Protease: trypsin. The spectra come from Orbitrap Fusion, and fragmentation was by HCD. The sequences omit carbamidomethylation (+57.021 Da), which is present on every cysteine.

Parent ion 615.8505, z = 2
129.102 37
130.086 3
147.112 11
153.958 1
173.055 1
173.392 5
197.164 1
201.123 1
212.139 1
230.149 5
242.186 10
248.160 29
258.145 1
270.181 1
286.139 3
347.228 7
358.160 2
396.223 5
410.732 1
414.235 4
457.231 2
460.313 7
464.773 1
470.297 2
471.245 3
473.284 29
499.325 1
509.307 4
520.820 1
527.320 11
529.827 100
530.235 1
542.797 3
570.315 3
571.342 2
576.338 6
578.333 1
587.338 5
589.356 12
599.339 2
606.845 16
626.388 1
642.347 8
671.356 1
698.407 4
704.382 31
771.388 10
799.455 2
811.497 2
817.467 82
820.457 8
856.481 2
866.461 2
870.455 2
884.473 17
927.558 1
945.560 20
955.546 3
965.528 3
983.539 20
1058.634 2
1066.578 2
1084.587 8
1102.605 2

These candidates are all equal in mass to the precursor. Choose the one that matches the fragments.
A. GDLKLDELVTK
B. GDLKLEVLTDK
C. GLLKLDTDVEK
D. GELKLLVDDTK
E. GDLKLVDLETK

Candidate A.

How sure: near certain, 99%
Ions assigned: y1-H2O 129.102, y1-NH3 130.086, y1 147.112, b2 173.055, internal-VT 201.123, y2-H2O 230.149, internal-LK 242.186, y2 248.160, a3 258.145, b3 286.139, y3 347.228, internal-LDE 358.160, b4-H2O 396.223, b4 414.235, internal-DELV 457.231, y4 460.313, y8-NH3^2 464.773, internal-DLKL 470.297, internal-LDEL 471.245, y8^2 473.284, a5 499.325, b5-H2O 509.307, y9-H2O^2 520.820, b5 527.320, y9^2 529.827, b10^2 542.797, y5-H2O 571.342, y10-H2O^2 578.333, y10^2 587.338, y5 589.356, p-H2O^2 606.845, b6 642.347, y6 704.382, b7 771.388, y7-H2O 799.455, y7 817.467, a8 856.481, b8-H2O 866.461, b8 884.473, y8-H2O 927.558, y8 945.560, a9 955.546, b9-H2O 965.528, b9 983.539, b10-H2O 1066.578, b10 1084.587